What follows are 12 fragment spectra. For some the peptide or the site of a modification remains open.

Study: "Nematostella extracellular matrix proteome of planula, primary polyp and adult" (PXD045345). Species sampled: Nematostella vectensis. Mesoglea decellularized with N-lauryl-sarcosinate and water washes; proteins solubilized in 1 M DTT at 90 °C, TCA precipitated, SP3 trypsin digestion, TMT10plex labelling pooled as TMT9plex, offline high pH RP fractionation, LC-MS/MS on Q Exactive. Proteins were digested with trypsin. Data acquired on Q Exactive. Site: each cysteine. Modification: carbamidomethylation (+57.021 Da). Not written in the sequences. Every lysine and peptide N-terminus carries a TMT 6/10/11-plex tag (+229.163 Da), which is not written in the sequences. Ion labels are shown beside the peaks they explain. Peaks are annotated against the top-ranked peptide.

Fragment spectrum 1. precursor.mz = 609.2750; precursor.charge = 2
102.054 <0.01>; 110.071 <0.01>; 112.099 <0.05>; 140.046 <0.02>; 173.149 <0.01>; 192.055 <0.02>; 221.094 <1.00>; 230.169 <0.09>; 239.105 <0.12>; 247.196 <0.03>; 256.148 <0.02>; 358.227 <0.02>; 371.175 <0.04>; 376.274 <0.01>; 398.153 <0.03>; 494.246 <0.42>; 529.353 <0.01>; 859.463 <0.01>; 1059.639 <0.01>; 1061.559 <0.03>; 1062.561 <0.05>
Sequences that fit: no confident match

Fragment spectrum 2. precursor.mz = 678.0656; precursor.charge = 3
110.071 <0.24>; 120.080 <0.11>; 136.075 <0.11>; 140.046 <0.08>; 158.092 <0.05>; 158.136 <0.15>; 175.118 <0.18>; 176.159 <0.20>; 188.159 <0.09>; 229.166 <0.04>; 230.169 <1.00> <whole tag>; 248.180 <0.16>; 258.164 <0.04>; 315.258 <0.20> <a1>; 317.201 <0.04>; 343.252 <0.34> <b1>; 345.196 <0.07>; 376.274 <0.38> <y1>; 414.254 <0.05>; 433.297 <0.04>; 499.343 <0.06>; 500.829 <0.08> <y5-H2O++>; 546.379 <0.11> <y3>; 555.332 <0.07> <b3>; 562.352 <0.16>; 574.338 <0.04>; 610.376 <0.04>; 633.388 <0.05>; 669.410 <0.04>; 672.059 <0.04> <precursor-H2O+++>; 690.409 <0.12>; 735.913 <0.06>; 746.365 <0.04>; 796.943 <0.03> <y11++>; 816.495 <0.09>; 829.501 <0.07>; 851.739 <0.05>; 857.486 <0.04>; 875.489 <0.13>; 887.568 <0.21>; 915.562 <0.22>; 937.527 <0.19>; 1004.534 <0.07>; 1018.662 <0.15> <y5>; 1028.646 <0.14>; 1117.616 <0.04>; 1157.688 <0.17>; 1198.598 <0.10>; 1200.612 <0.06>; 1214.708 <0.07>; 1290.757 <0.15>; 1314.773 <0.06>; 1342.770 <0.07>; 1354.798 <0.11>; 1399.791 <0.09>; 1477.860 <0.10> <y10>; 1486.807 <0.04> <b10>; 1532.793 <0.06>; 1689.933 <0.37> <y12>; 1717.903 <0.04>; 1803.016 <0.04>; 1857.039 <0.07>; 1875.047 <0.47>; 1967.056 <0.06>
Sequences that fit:
  LPDISGSDKDAVK (75%)
  none of these (25%)

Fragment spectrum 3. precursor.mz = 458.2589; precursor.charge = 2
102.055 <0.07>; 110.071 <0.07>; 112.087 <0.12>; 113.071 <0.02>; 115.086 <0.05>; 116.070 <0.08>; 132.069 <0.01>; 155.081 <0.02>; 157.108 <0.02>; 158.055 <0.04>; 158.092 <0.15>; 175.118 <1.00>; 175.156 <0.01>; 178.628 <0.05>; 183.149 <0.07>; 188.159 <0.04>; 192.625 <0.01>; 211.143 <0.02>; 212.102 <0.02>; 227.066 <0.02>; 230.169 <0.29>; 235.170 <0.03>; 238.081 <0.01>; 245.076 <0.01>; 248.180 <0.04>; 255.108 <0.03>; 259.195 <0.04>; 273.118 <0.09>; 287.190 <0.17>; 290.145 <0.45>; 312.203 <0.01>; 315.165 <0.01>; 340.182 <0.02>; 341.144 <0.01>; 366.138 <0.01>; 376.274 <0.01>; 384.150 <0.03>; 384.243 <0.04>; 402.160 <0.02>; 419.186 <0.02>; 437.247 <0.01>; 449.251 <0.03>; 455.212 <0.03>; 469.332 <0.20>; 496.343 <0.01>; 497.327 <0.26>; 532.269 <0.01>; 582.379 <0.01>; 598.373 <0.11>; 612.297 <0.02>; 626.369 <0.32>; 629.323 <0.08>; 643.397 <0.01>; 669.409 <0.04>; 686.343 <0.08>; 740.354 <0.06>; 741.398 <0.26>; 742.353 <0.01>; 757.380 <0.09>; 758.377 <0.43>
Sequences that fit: unassigned

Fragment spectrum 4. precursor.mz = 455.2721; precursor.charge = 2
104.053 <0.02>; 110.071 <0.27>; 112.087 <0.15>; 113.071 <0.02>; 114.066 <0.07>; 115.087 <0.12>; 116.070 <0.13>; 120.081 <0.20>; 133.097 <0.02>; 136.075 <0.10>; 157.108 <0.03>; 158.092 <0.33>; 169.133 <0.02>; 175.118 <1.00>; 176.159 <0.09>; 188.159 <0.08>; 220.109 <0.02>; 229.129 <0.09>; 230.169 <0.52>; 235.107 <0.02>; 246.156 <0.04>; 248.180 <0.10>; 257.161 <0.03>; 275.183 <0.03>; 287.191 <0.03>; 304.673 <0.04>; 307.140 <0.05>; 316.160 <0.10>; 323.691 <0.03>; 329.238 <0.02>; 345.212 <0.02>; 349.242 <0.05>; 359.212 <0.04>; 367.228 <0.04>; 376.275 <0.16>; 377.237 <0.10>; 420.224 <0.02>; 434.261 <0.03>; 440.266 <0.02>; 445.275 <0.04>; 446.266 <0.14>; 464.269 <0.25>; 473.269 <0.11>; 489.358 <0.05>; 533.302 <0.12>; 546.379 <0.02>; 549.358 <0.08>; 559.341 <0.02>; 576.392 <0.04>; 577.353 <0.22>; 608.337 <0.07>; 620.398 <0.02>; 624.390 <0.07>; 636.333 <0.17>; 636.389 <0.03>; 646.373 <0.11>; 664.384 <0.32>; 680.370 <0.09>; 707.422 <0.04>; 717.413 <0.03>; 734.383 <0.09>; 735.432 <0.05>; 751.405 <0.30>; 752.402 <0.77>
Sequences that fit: unassigned

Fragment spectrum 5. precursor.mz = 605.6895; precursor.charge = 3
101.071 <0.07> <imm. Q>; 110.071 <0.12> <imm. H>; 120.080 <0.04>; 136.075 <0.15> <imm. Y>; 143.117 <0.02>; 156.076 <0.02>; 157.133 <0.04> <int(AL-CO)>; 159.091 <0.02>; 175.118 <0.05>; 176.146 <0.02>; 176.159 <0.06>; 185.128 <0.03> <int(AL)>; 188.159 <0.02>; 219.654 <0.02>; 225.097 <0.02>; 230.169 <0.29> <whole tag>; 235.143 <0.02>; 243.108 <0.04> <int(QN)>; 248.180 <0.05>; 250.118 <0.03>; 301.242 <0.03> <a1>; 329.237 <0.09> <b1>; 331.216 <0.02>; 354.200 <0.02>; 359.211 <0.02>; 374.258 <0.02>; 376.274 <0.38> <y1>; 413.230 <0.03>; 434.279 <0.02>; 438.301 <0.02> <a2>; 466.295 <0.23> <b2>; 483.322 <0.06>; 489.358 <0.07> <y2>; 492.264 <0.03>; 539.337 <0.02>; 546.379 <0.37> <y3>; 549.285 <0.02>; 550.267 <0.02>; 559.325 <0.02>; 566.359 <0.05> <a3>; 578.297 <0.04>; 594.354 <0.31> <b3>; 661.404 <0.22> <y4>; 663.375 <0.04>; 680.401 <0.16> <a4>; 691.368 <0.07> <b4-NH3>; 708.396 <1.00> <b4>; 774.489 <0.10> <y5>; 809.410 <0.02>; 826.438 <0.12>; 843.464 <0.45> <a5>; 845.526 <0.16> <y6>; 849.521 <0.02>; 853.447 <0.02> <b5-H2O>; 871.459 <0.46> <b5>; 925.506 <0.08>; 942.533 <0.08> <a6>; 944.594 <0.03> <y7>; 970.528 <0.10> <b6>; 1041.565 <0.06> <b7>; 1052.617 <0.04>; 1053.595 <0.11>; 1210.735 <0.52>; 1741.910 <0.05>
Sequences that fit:
  VHQNYVALDGIK (99%)

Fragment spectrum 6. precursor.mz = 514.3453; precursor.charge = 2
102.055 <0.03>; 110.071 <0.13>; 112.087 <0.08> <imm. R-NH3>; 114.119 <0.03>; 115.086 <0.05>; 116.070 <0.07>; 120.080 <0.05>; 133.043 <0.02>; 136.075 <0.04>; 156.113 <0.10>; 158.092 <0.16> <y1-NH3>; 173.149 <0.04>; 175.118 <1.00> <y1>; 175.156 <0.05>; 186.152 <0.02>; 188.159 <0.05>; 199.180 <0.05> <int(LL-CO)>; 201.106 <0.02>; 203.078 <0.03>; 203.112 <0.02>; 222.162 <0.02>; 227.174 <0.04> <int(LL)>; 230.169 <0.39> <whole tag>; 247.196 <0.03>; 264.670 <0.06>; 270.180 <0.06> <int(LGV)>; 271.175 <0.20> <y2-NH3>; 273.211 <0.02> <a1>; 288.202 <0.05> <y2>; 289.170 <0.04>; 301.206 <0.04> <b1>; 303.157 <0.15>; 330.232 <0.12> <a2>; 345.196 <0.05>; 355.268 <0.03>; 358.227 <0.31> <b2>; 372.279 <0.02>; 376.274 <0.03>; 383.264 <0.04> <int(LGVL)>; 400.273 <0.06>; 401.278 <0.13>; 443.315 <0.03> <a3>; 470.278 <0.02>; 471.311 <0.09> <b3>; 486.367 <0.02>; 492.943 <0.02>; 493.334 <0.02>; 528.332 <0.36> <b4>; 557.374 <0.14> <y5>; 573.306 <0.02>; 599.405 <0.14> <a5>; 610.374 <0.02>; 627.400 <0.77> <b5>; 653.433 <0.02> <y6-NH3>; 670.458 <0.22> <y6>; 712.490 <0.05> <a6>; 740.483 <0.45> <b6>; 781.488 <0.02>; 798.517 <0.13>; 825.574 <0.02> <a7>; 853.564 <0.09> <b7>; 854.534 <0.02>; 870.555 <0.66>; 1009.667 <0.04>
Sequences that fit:
  AGLGVLLR (60%)
  ALGGVLLR (15%)
  none of these (25%)
The order of two neighbouring residues is in doubt.

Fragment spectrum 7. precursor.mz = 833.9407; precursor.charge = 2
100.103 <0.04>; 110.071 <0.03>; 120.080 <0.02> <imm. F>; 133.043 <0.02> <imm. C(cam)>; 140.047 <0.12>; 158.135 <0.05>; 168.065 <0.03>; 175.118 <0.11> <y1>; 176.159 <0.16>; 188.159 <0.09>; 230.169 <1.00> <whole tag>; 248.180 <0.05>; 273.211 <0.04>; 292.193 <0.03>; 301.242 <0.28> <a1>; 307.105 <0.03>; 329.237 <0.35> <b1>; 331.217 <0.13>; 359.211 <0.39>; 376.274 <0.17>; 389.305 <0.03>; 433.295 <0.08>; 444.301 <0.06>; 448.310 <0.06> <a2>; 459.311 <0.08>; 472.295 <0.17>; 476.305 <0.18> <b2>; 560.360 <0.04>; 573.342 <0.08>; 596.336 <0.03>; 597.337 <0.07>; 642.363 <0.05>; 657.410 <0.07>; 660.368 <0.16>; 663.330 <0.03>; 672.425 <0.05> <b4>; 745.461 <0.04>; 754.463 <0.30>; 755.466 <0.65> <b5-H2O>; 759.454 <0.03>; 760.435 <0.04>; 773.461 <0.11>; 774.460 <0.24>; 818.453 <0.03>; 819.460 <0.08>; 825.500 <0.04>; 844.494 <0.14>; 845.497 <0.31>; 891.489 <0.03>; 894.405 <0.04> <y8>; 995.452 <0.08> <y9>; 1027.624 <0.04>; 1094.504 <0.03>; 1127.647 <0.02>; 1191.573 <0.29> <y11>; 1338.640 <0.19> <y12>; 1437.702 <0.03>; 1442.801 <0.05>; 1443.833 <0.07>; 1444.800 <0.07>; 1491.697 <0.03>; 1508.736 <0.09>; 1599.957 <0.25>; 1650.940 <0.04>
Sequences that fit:
  VFPVTSQGSSCLR (75%)
  none of these (25%)

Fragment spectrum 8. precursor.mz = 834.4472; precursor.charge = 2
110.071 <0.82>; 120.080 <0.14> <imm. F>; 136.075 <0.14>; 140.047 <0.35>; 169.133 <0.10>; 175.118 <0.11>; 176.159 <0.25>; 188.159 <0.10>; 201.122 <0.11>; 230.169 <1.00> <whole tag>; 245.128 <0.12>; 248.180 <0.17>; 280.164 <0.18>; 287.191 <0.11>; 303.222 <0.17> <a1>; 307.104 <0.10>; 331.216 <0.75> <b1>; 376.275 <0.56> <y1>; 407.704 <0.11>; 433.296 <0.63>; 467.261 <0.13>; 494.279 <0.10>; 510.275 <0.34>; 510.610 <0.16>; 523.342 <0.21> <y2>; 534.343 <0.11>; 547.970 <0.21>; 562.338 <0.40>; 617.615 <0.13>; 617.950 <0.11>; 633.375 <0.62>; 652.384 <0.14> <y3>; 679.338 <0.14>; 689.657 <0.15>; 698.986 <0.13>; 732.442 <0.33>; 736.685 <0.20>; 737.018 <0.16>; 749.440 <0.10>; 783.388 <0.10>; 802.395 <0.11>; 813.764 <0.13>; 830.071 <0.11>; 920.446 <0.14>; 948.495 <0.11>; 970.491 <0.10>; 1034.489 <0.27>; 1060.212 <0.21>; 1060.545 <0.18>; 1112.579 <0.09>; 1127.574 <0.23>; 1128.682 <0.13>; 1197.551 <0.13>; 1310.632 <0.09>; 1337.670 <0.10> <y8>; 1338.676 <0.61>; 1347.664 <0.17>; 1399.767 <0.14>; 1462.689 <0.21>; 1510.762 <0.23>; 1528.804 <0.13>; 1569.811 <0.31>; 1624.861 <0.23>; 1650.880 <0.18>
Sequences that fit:
  TPECWIEFK (50%)
  none of these (50%)

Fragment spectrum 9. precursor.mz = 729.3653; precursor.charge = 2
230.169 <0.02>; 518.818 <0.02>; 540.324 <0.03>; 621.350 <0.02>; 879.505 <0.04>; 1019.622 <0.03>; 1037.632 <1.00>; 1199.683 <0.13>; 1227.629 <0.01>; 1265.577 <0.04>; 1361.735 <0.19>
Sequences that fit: unassigned

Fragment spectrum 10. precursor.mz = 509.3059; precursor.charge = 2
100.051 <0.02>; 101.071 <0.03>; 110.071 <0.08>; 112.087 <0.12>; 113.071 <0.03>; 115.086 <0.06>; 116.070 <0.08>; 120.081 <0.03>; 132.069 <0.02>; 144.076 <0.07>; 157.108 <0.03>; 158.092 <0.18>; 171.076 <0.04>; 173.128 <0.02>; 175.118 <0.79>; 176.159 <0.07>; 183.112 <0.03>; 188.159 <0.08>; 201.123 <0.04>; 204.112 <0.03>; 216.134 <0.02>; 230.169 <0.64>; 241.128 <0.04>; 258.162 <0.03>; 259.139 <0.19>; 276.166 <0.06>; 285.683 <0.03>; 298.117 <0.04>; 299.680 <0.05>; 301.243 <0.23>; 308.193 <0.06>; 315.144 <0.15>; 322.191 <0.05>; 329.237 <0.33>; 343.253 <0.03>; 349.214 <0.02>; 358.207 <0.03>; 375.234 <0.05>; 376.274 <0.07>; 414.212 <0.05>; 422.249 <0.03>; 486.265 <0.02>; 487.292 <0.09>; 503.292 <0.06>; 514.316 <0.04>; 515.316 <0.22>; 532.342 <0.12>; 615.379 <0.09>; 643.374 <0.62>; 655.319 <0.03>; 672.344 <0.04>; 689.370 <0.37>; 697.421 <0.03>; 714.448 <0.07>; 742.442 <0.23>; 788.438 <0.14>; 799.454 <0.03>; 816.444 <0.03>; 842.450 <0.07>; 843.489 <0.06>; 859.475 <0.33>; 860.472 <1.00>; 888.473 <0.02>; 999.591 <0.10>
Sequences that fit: none found

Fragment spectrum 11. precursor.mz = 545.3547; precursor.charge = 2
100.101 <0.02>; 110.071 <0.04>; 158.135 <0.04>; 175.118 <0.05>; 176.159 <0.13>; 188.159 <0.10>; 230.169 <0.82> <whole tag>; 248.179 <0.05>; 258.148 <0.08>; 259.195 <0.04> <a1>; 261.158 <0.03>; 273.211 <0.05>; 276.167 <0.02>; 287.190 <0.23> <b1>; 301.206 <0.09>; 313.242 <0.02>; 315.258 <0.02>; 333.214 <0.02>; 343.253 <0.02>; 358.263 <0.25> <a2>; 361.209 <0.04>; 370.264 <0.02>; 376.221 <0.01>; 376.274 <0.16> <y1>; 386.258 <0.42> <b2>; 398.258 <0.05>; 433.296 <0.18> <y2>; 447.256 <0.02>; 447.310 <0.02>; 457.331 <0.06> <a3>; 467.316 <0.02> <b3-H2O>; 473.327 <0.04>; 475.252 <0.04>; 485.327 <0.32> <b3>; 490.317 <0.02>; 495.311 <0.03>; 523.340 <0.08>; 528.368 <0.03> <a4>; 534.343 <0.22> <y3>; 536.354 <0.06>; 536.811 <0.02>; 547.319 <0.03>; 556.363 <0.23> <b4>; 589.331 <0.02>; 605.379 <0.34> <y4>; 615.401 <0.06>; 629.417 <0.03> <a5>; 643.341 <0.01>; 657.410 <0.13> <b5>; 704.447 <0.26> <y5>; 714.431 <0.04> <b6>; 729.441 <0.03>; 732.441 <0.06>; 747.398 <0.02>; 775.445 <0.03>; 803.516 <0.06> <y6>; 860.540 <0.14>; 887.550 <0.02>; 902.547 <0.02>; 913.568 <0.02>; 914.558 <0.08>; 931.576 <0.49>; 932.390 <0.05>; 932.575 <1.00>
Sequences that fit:
  GVVATGK (90%)

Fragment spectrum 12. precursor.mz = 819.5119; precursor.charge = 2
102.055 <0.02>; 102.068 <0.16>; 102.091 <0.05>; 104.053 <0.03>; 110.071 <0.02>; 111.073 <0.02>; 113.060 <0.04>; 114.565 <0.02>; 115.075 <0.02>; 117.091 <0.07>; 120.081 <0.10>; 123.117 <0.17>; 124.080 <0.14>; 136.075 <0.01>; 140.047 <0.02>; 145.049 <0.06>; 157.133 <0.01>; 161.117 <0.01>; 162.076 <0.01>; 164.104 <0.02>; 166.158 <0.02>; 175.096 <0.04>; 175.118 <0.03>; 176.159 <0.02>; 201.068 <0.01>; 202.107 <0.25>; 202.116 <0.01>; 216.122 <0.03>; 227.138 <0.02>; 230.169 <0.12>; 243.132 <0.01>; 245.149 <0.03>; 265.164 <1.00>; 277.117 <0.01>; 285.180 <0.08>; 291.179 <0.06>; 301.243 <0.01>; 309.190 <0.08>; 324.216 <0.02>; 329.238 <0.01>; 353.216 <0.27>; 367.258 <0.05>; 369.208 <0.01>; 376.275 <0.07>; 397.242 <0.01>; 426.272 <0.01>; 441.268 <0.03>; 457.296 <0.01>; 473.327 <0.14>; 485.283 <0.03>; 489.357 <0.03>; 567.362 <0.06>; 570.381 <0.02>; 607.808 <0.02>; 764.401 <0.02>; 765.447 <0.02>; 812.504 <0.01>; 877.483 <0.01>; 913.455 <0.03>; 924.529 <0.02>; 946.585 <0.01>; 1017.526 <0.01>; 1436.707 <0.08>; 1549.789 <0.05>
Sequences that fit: none found